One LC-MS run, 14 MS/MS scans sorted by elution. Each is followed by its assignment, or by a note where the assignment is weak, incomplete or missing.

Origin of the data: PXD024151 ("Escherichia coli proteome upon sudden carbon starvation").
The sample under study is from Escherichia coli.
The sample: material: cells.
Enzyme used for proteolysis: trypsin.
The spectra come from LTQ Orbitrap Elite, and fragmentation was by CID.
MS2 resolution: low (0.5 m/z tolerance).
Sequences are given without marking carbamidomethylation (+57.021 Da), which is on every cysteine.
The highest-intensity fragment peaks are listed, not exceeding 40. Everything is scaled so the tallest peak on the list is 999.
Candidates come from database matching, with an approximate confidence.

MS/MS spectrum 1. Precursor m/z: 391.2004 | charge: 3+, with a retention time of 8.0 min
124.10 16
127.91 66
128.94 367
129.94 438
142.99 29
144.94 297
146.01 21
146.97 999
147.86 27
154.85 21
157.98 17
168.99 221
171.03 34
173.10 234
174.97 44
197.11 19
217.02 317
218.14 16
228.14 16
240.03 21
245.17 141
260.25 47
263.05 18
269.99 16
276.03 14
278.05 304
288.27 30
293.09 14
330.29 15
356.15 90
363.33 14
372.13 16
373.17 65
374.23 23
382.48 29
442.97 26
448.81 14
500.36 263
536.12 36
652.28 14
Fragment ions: y1+ at 174.97 | y7++ at 442.97 | y8++ at 500.36 | y9++ at 536.12 | b2+ at 173.10 | b3+ at 288.27 | a3+ at 260.25 | a2+ or b3++ at 144.94
Call: TADEQQAPRR [fairly high, 90%]
Error: +4.5 ppm | Explained intensity: 22% | Protein's organism: Escherichia coli

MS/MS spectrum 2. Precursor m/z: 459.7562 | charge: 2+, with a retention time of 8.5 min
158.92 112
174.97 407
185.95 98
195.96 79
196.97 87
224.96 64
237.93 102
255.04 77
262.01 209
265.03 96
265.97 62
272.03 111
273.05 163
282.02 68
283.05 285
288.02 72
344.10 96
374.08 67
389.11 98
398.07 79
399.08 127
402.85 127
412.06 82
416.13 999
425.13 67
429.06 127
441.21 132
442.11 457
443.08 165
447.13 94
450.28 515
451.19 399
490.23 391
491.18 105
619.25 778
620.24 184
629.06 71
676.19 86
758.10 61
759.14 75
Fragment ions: y1+ at 174.97 | y2+ at 288.02 | y3+ at 389.11 | y4+ at 490.23 | y5+ at 619.25 | y6++ at 374.08 | y7++ at 402.85 | b4+ at 429.06 | b3-H2O+ at 282.02 | b3-NH3+ at 283.05 | b4-NH3+ at 412.06 | a3+ at 272.03 | precursor-H2O++ at 450.28 | y4+ isotope at 491.18 | y5+ isotope at 620.24
Call: NGKETTLR [high, 99%]
Error: +5.2 ppm | Explained intensity: 46% | Protein's organism: Escherichia coli

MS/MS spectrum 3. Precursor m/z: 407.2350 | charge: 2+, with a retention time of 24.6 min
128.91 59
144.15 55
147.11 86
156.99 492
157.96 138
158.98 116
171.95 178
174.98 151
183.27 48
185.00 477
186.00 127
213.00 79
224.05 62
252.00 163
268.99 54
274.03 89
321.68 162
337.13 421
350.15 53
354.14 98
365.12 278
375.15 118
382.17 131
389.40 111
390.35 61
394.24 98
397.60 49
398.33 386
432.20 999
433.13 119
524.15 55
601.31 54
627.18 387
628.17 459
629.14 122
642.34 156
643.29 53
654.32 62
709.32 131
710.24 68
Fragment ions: y1+ at 174.98 | y2+ at 274.03 | y3+ at 375.15 | y4+ at 432.20 | y6+ at 642.34 | y6++ at 321.68 | y7++ at 350.15 | b2+ at 171.95 | b3+ at 268.99 | b4+ at 382.17 | y1-H2O+ at 156.99 | b3-NH3+ at 252.00 | b4-NH3+ at 365.12 | a2+ at 144.15 | a4+ at 354.14 | precursor-H2O++ at 398.33 | y4+ isotope at 433.13 | y6+ isotope at 643.29
Call: NGPIGTVR [high, 99%]
Error: +6.1 ppm | Explained intensity: 53% | Protein's organism: Escherichia coli

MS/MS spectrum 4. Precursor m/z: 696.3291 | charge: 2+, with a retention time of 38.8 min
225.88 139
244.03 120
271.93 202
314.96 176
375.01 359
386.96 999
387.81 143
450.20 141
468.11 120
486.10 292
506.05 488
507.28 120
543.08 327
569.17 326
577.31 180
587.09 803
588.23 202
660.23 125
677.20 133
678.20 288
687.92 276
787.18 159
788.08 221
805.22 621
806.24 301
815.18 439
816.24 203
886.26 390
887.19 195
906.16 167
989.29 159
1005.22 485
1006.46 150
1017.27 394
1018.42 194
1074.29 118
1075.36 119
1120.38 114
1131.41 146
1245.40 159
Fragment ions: y4+ at 375.01 | y5+ at 506.05 | y8+ at 805.22 | y9+ at 906.16 | y10+ at 1005.22 | y11+ at 1120.38 | b2+ at 271.93 | b3+ at 386.96 | b4+ at 486.10 | b5+ at 587.09 | b7+ at 815.18 | b8+ at 886.26 | b9+ at 1017.27 | b10+ at 1074.29 | b11+ at 1131.41 | b12+ at 1245.40 | y8-NH3+ at 788.08 | b4-H2O+ at 468.11 | b5-H2O+ at 569.17 | a9+ at 989.29 | a2+ or y2-NH3+ at 244.03 | a7+ or y8-H2O+ at 787.18 | b3+ isotope at 387.81 | b5+ isotope at 588.23 | y8+ isotope at 806.24 | b7+ isotope at 816.24 | b8+ isotope at 887.19 | b9+ isotope at 1018.42
Call: RDDVTPMAMGGNK [high, 99%]
Error: +7.4 ppm | Explained intensity: 80% | Protein's organism: Escherichia coli

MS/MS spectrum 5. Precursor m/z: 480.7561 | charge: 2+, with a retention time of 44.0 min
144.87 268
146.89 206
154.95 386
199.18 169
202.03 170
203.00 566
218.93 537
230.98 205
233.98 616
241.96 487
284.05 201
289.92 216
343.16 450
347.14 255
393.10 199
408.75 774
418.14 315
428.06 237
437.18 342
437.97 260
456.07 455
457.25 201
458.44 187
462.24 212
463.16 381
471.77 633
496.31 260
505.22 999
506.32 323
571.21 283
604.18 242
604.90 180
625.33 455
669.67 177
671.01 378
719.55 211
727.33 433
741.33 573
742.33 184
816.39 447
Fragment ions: y1+ at 146.89 | y3+ at 347.14 | y4+ at 418.14 | y6+ at 604.18 | b2+ at 241.96 | b7++ at 343.16 | precursor-H2O++ at 471.77
Call: KIDDAAAEK [fairly high, 90%]
Error: +5.5 ppm | Explained intensity: 18% | Protein's organism: Escherichia coli

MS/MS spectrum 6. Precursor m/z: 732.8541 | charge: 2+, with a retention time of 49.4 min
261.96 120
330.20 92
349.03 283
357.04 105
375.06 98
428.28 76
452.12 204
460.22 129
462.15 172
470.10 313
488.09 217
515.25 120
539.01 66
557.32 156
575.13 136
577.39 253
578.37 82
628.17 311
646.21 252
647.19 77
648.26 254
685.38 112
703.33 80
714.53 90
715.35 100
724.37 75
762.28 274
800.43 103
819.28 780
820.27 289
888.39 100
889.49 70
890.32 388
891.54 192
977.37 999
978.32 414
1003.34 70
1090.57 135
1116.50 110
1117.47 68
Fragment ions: y2+ at 261.96 | y3+ at 349.03 | y4+ at 462.15 | y5+ at 577.39 | y6+ at 648.26 | y7+ at 762.28 | y8+ at 819.28 | y9+ at 890.32 | y10+ at 977.37 | y11+ at 1090.57 | b4+ at 375.06 | b5+ at 488.09 | b6+ at 575.13 | b7+ at 646.21 | b8+ at 703.33 | b10+ at 888.39 | b11+ at 1003.34 | b12+ at 1116.50 | b4-H2O+ at 357.04 | b5-H2O+ at 470.10 | b7-H2O+ at 628.17 | a5+ at 460.22 | y5+ isotope at 578.37 | b7+ isotope at 647.19 | y8+ isotope at 820.27 | b10+ isotope at 889.49 | y10+ isotope at 978.32 | b12+ isotope at 1117.47
Call: GTSEISAGNADLSSR [high, 99%]
Error: +5.8 ppm | Explained intensity: 83% | Protein's organism: Escherichia coli

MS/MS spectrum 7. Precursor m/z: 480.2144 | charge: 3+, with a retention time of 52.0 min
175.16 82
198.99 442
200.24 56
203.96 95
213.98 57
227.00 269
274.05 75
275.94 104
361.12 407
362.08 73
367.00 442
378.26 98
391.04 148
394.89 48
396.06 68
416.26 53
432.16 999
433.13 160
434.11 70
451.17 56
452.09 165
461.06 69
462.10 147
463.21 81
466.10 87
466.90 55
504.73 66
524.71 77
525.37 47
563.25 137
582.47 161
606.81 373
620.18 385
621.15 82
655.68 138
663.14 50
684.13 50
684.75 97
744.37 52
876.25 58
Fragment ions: y1+ at 175.16 | y2+ at 274.05 | y3+ at 361.12 | y4+ at 432.16 | y5+ at 563.25 | y6+ at 620.18 | y10++ at 524.71 | y11++ at 582.47 | y12++ at 655.68 | y13++ at 684.75 | b3+ at 275.94 | b4+ at 391.04 | b9+ at 876.25 | y3+ isotope at 362.08 | y4+ isotope at 433.13 | y6+ isotope at 621.15
Call: AGM(ox)DSHGFGMASVR [high, 99%]
Error: +5.9 ppm | Explained intensity: 52% | Protein's organism: Escherichia coli

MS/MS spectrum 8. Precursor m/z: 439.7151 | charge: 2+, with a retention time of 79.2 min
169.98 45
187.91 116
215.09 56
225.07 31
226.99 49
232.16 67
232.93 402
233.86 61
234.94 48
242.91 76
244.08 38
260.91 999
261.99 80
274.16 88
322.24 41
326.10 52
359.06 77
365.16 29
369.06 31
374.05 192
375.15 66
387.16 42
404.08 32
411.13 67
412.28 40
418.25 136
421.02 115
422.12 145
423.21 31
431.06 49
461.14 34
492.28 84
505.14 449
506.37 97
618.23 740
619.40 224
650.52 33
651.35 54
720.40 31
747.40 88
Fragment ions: y2+ at 232.16 | y3+ at 418.25 | y4+ at 505.14 | y5+ at 618.23 | y6+ at 747.40 | b2+ at 260.91 | b3+ at 374.05 | b4+ at 461.14 | y2-NH3+ at 215.09 | b2-H2O+ at 242.91 | a2+ at 232.93 | b3+ isotope at 375.15 | y5+ isotope at 619.40
Call: MEISWGR [high, 99%]
Error: +4.6 ppm | Explained intensity: 69% | Protein's organism: Escherichia coli

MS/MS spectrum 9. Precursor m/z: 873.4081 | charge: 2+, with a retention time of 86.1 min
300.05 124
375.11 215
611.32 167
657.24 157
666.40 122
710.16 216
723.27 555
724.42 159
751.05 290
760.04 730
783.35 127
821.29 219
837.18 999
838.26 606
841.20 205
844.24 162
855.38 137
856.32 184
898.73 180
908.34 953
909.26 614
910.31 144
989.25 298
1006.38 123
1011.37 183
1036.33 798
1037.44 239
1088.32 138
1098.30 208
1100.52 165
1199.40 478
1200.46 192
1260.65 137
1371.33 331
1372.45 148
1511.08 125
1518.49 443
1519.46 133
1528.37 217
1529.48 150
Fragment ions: y7+ at 723.27 | y8+ at 837.18 | y9+ at 908.34 | y10+ at 1036.33 | y11+ at 1199.40 | y13+ at 1371.33 | y14+ at 1518.49 | y14++ at 760.04 | b3+ at 375.11 | b6+ at 710.16 | b14+ at 1528.37 | y3-NH3+ at 300.05 | b7-NH3+ at 821.29 | b9-NH3+ at 1006.38 | y7+ isotope at 724.42 | y10+ isotope at 1037.44 | y11+ isotope at 1200.46 | y13+ isotope at 1372.45 | y14+ isotope at 1519.46 | b14+ isotope at 1529.48
Call: VQFGDYQANGMM(ox)AVAK [low, 60%] or VQFGDYQANGM(ox)MAVAK [very low, 35%]
Protein's organism: Escherichia coli

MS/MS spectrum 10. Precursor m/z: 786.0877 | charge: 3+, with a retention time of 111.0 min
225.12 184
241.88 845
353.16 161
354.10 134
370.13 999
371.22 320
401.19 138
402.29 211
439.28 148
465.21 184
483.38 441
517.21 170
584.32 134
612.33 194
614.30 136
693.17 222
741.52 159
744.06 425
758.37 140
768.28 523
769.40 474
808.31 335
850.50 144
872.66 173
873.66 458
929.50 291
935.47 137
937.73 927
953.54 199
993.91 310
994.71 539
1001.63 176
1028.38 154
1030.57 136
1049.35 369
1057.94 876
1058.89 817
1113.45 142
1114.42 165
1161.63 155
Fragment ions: y3+ at 402.29 | y4+ at 517.21 | y7+ at 872.66 | y8+ at 1001.63 | y9+ at 1114.42 | y13++ at 744.06 | y14++ at 808.31 | y16++ at 937.73 | y17++ at 993.91 | y18++ at 1057.94 | b3+ at 370.13 | b4+ at 483.38 | b5+ at 612.33 | b6+ at 741.52 | b9+ at 1028.38 | b2-NH3+ at 225.12 | b3-NH3+ at 353.16 | b4-H2O+ at 465.21 | b8-H2O+ at 953.54 | a5+ at 584.32 | b3+ isotope at 371.22
Call: LQQIEEETGLTIEQVKDINR [high, 99%]
Error: +5.6 ppm | Explained intensity: 54% | Protein's organism: Escherichia coli

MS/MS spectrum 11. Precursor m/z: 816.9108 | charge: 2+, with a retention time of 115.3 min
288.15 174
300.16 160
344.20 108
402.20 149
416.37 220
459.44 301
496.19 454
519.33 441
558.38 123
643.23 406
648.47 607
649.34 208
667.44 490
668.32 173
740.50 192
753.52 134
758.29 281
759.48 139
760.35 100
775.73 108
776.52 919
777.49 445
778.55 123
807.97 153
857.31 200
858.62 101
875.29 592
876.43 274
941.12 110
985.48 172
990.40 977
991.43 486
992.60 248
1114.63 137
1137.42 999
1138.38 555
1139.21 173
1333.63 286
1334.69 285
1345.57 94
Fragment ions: y3+ at 416.37 | y5+ at 643.23 | b8+ at 990.40 | y9-H2O++ at 558.38 | b2+ or y2+ at 288.15 | b11+ or y11+ at 1345.57 | precursor-H2O++ at 807.97 | b8+ isotope at 991.43
Call: WTPDDEM(ox)VLNKLR [fairly high, 90%]
Error: +5.7 ppm | Explained intensity: 21% | Protein's organism: Escherichia coli

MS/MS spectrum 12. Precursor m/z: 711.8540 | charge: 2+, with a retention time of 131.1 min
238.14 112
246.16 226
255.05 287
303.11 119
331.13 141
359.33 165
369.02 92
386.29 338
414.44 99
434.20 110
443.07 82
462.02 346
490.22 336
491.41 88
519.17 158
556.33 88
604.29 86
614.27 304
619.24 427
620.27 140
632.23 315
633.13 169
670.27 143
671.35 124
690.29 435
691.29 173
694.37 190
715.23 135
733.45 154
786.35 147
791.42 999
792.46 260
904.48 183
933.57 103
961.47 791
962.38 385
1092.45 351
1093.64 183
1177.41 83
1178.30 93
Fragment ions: y2+ at 246.16 | y3+ at 359.33 | y4+ at 490.22 | y5+ at 619.24 | y6+ at 690.29 | y7+ at 791.42 | y8+ at 904.48 | y9+ at 961.47 | y10+ at 1092.45 | b4+ at 331.13 | b5+ at 462.02 | b6+ at 519.17 | b7+ at 632.23 | b8+ at 733.45 | b12+ at 1177.41 | b7-H2O+ at 614.27 | b8-H2O+ at 715.23 | b9-H2O+ at 786.35 | a4+ at 303.11 | a5+ at 434.20 | a7+ at 604.29 | y4+ isotope at 491.41 | y5+ isotope at 620.27 | b7+ isotope at 633.13 | y6+ isotope at 691.29 | y7+ isotope at 792.46 | y9+ isotope at 962.38 | y10+ isotope at 1093.64
Call: AAGMMGLTAEMLAR [high, 99%]
Error: +7.4 ppm | Explained intensity: 81% | Protein's organism: Escherichia coli

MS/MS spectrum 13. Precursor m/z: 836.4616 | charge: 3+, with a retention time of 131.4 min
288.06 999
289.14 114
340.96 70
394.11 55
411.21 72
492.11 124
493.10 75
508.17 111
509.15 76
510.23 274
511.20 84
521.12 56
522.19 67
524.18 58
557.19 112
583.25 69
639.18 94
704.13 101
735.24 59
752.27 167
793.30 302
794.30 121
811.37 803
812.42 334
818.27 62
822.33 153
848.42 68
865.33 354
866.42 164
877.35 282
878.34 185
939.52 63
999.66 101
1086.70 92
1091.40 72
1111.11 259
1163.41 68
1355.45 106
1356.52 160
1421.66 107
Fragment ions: y2+ at 288.06 | y7+ at 811.37 | y8+ at 939.52 | y9+ at 1086.70 | y14++ at 822.33 | y17++ at 999.66 | b4+ at 411.21 | b5+ at 510.23 | b6+ at 639.18 | b7+ at 752.27 | b8+ at 865.33 | b10+ at 1091.40 | b13+ at 1421.66 | y5-H2O+ at 583.25 | b4-NH3+ at 394.11 | b5-H2O+ at 492.11 | b7-NH3+ at 735.24 | b8-NH3+ at 848.42 | y7-H2O+ or y21-H2O+++ at 793.30 | b5+ isotope at 511.20 | y7+ isotope at 812.42 | b8+ isotope at 866.42
Call: (pyro)-QGNKVELLPENSEFKPIVVDLR [fairly high, 90%]
Error: +7.9 ppm | Explained intensity: 69% | Protein's organism: Escherichia coli

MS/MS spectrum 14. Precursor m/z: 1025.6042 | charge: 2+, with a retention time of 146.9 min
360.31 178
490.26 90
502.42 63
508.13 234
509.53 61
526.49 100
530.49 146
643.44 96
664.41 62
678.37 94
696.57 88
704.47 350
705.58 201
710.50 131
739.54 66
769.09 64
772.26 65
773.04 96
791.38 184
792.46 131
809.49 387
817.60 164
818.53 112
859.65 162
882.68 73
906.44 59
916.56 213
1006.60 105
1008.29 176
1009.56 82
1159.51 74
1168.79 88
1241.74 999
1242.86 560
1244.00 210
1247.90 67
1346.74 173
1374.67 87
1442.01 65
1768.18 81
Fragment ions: y6+ at 704.47 | y7+ at 817.60 | y8+ at 916.56 | y11+ at 1241.74 | y13+ at 1442.01 | b7+ at 710.50 | b8+ at 809.49 | b9+ at 906.44 | b13+ at 1346.74 | y14-H2O++ at 769.09 | b8-H2O+ at 791.38 | y6+ isotope at 705.58 | y7+ isotope at 818.53 | y11+ isotope at 1242.86
Call: AVIPDLTVPDLVIPTLM(ox)VK [fairly high, 90%]
Error: +7.0 ppm | Explained intensity: 57% | Protein's organism: Escherichia coli